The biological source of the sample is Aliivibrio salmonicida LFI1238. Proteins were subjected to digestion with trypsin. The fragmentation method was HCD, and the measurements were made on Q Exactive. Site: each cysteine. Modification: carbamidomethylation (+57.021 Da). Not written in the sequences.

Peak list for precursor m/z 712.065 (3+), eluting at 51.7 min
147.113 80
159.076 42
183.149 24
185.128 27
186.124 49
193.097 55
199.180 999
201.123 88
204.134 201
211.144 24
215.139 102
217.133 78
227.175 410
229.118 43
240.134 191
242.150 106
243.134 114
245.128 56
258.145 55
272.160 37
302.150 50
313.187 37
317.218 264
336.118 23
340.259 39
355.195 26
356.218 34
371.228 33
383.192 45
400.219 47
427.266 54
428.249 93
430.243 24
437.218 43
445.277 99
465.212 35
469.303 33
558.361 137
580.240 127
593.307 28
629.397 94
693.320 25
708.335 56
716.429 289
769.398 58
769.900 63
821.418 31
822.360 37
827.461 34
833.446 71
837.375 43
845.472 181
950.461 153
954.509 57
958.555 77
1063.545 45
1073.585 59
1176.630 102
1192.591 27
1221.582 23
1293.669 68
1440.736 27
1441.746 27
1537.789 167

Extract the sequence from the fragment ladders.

With m/z 712.065 and charge 3+, the precursor has a neutral mass of 2133.173 Da.

Beginning at water plus a proton (19.018), read the y ions from the C-terminus:
y1 147.113: +128.095 = K
y2 204.134: +57.021 = G
y3 317.218: +113.084 = L/I
y4 445.277: +128.059 = Q
y5 558.361: +113.084 = L/I
y6 629.397: +71.036 = A
y7 716.429: +87.032 = S
y8 845.472: +129.043 = E
y9 958.555: +113.083 = L/I
y10 1073.585: +115.030 = D
y12 1293.669: +220.084 = a mass that would fit G + Y
y13 1440.736: +147.067 = F
y14 1537.789: +97.053 = P
From the final y ion to the whole peptide (MH+): 596.39 = an unread stretch

The b-ion series, read from the N-terminus, with a start of 1.007 (one proton):
b2 227.175: +226.168 = a mass that would fit L/I + L/I
b3 340.259: +113.084 = L/I
b4 469.303: +129.044 = E
b 1176.630: +707.327 = an unread stretch

From b 469.303, y 1537.789 and the neutral mass: 128.10 = K

Result: (226.168 Da)LEKPF(220.084 Da)DLESALQLGK, incomplete where a mass is shown. Read L as L or I.

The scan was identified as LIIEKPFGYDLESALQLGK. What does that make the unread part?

LI accounts for the 226.168 gap (calc. 226.168).
GY accounts for the 220.084 gap (calc. 220.085).
The whole peptide comes to 2133.172 Da, against 2133.173 measured.

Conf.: 99%
Peak assignments: 147.113 y1; 204.134 y2; 317.218 y3; 445.277 y4; 558.361 y5; 629.397 y6; 716.429 y7; 845.472 y8; 958.555 y9; 1073.585 y10; 1293.669 y12; 1440.736 y13; 1537.789 y14; 769.398 y14^2; 833.446 y15^2; 954.509 y17^2; 227.175 b2; 340.259 b3; 469.303 b4; 1176.630 b10; 186.124 y2-18; 427.266 y4-18; 428.249 y4-17; 827.461 y8-18; 199.180 a2; 159.076 internal SA; 185.128 internal AL; 201.123 internal DL-28; 215.139 internal IE-28; 217.133 internal PF-28; 229.118 internal DL; 240.134 internal EK-18; 242.150 internal LQ; 243.134 internal IE; 245.128 internal PF; 258.145 internal EK; 272.160 internal SAL; 302.150 internal PFG; 313.187 internal ALQ; 336.118 internal GYD; 355.195 internal EKP; 356.218 internal IIE; 371.228 internal IEK; 400.219 internal SALQ; 430.243 internal KPFG; 465.212 internal PFGY; 580.240 internal PFGYD; 693.320 internal PFGYDL; 769.900 y14^2+i; 1441.746 y13+i